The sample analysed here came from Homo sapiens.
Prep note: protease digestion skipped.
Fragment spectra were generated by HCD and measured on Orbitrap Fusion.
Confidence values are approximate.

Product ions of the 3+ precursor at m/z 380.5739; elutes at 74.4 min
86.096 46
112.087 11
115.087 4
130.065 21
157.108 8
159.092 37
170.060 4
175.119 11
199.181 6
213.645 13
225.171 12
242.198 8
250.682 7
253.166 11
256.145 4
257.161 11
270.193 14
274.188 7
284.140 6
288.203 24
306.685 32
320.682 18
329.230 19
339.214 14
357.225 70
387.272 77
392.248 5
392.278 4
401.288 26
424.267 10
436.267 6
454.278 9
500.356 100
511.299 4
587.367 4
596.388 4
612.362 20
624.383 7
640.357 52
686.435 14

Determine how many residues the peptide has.
Number of residues: 9.

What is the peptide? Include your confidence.
RISPWLLRV, almost certain, 99%

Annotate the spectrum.
| m/z | ion |
|---|---|
| 86.10 | imm(L/I) |
| 112.09 | imm(R-NH3) |
| 159.09 | imm(W) |
| 242.20 | a2 |
| 250.68 | y4^2 |
| 253.17 | b2-NH3 |
| 256.15 | internal PW-CO |
| 257.16 | y2-NH3 |
| 270.19 | b2 |
| 274.19 | y2 |
| 284.14 | internal PW |
| 320.68 | b5^2 |
| 329.23 | a3 |
| 339.21 | b3-H2O |
| 357.23 | b3 |
| 387.27 | y3 |
| 392.25 | y6^2 |
| 436.27 | b4-H2O |
| 454.28 | b4 |
| 500.36 | y4 |
| 612.36 | a5 |
| 640.36 | b5 |
| 686.44 | y5 |

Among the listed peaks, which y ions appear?
y2, y3, y4, y5 and y6.

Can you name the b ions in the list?
b2, b3, b4 and b5.

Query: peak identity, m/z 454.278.
mz=454.278; ion=b4; description=the first 4 residues (RISP), charge 1+